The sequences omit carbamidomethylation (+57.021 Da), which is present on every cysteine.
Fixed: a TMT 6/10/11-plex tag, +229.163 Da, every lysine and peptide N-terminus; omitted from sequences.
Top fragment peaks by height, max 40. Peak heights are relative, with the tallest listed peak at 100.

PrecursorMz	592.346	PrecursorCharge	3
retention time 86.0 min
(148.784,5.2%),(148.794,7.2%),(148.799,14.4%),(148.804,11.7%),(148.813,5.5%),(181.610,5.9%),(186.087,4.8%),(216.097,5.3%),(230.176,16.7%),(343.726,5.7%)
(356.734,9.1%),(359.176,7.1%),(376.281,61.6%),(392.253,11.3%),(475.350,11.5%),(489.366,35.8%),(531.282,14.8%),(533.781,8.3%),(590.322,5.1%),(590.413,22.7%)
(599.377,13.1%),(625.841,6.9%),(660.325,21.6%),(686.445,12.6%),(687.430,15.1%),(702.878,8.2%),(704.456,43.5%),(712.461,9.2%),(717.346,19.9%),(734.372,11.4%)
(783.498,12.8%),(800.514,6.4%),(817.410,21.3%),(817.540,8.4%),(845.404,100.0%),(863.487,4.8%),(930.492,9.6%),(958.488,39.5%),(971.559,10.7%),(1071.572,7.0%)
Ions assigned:
* 845.404 = b5
* 376.281 = y1
* 704.456 = y4
* 958.488 = b6
* 489.366 = y2
* 590.413 = y3
* 660.325 = b3
* 817.410 = a5
* 717.346 = b4
* 687.430 = y4-17
* 531.282 = b2
* 686.445 = y4-18
* 930.492 = a6
* 817.540 = y5
* 1071.572 = b7
* 800.514 = y5-17
* 343.726 = y4-18^2
* 216.097 = internal-NT
* 186.087 = internal-GQ
First choice: WDEGQLLNTLK (prob. 0.99)
Mods: only the fixed ones; Chemical formula: C75[13C]8H133N17[15N]2O23; Theoretical neutral mass: 1774.0031 Da; Bond coverage: 9 of 10; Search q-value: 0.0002; Protein match: Apolipoprotein N-acyltransferase (lnt, Q8XBK2); Stretches of unproven order: W1-D2

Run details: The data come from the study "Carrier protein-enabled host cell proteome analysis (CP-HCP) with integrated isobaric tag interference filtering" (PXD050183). Sampled organism(s): Escherichia coli. Experimental condition: strain: DH5-alpha; material: cell lysate digest; medium: LB broth. The digesting enzyme was trypsin. Instrument: Orbitrap Fusion (fragmentation by HCD).